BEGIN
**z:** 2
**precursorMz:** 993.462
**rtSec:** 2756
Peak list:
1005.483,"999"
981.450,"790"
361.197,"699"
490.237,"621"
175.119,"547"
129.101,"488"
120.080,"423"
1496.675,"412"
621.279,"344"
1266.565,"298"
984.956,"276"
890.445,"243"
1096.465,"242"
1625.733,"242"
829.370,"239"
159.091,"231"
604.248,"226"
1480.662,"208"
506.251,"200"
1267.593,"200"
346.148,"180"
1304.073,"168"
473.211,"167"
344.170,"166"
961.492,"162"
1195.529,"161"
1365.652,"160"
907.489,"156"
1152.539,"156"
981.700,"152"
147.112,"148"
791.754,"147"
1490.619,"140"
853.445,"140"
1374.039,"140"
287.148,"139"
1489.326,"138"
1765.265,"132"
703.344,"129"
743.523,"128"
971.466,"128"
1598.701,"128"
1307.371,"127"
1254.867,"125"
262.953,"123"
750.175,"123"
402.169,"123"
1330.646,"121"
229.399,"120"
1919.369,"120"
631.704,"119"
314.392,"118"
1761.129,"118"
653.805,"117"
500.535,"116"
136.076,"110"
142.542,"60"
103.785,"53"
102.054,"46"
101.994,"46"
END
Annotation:
175.119	y1
361.197	y2
490.237	y3
981.450	y7
1096.465	y8
1195.529	y9
1266.565	y10
1365.652	y11
1480.662	y12
506.251	b4
621.279	b5
890.445	b8
1005.483	b9
1152.539	b10
1496.675	b13
1625.733	b14
344.170	y2-NH3
473.211	y3-NH3
604.248	b5-NH3
984.956	parent-NH3++
102.054	imm E
120.080	imm F
159.091	imm W
ID: MAFRDVAVDFTQDEWR (confident, 99%)
PTMs: none
Theoretical neutral mass: 1984.9101 Da
Matched intensity: 60%
Bonds covered: 10 of 15
Measured neutral mass: 1984.909 Da
Order taken from the database: M1-R4, T11-D13

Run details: Sample details: run type: standard. The fragmentation method was HCD. Source: synthetic peptides.